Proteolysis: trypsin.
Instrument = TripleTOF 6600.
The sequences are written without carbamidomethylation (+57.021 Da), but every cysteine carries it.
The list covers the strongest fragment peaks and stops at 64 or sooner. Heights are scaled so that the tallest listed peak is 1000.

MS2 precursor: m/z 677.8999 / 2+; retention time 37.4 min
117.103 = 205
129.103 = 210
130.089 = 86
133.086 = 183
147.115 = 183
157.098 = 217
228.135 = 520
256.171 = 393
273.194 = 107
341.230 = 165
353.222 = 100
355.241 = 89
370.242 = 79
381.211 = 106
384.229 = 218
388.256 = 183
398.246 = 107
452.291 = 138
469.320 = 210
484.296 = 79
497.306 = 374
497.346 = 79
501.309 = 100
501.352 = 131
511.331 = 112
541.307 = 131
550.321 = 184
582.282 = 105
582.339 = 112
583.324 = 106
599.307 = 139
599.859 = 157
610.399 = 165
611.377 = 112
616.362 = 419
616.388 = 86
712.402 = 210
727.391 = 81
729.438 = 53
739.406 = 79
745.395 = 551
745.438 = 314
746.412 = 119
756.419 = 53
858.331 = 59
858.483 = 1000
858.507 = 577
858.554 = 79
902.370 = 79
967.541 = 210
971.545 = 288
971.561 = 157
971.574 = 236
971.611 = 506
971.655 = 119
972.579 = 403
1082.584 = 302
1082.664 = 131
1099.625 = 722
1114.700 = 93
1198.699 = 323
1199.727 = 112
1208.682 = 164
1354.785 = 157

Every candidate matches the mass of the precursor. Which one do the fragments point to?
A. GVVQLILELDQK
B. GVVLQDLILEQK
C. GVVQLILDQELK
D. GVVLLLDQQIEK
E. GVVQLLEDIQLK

E

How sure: secure
Ions assigned: y1+ at 147.115 | y3+ at 388.256 | y5+ at 616.362 | y6+ at 745.395 | y7+ at 858.483 | y8+ at 971.574 | y9+ at 1099.625 | y9++ at 550.321 | y10+ at 1198.699 | y10++ at 599.859 | b2+ at 157.098 | b4+ at 384.229 | b5+ at 497.306 | b6+ at 610.399 | b9+ at 967.541 | b11+ at 1208.682 | y3-H2O+ at 370.242 | y6-H2O+ at 727.391 | y9-H2O++ at 541.307 | a2+ at 129.103 | parent+ at 1354.785 | int. VQ at 228.135